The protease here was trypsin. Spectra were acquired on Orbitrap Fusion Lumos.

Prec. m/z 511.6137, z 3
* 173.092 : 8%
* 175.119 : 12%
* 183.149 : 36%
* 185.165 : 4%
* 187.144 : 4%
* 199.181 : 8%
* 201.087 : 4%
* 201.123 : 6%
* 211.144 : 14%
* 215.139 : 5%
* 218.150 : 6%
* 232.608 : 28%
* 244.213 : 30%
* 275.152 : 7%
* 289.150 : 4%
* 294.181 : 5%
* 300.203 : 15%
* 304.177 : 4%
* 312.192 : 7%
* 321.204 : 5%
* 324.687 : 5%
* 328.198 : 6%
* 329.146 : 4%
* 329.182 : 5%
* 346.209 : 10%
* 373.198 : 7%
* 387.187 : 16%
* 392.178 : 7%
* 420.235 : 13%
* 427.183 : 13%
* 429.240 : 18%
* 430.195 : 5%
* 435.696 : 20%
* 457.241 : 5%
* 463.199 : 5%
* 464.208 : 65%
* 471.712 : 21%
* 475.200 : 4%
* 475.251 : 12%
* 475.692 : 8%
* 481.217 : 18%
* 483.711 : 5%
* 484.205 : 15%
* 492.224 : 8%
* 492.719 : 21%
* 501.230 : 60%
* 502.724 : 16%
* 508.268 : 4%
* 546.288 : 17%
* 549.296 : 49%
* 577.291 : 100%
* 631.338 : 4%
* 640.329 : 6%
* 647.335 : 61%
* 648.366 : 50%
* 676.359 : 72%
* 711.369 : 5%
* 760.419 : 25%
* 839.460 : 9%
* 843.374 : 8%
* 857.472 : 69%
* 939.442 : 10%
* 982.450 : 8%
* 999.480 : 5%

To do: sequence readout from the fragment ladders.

Charge 3+ and m/z 511.6137 put the neutral mass of the precursor at 1531.819 Da.

The y series is read from the C-terminus and starts from water plus a proton (19.018):
y2 218.150: +199.132 = maybe A + K; order not shown
y3 346.209: +128.059 = Q
y4 475.251: +129.042 = E
y5 546.288: +71.037 = A
y6 647.335: +101.047 = T
y7 760.419: +113.084 = L/I
y8 857.472: +97.053 = P
Beyond the last y ion, up to the whole peptide (MH+): 675.35 = a gap of unknown composition

b series, N-terminal end first, starting from the mass of a proton (1.007):
b2 304.177: +303.170 = maybe F + R; order not shown
b3 464.208: +160.031 = C(+57.02)
b4 577.291: +113.083 = L/I
b5 676.359: +99.068 = V

Sequence with mass gaps: (303.170 Da)C(cam)LVPLTAEQ(199.132 Da). Any L could be I.

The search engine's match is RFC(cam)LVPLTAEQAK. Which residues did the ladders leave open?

RF accounts for the 303.170 gap (calc. 303.170).
AK accounts for the 199.132 gap (calc. 199.132).
Peptide mass: 1531.818 Da (calculated).

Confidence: 99%
Annotated peaks: 173.092 = int(TA) | 183.149 = int(PL-CO) | 187.144 = int(LT-CO) | 201.087 = int(AE) | 201.123 = y2-NH3 | 211.144 = int(PL) | 215.139 = int(LT) | 218.150 = y2 | 232.608 = b3++ | 289.150 = b4++ | 294.181 = int(PLT-H2O) | 304.177 = b2 | 312.192 = int(PLT) | 328.198 = y3-H2O | 329.146 = int(AEQ) | 329.182 = y3-NH3 | 346.209 = y3 | 420.235 = y8-H2O++ | 429.240 = y8++ | 430.195 = int(TAEQ) | 457.241 = y4-H2O | 464.208 = b3 | 475.251 = y4 | 546.288 = y5 | 549.296 = a4 | 577.291 = b4 | 640.329 = int(PLTAEQ) | 647.335 = y6 | 648.366 = a5 | 676.359 = b5 | 760.419 = y7 | 839.460 = y8-H2O | 857.472 = y8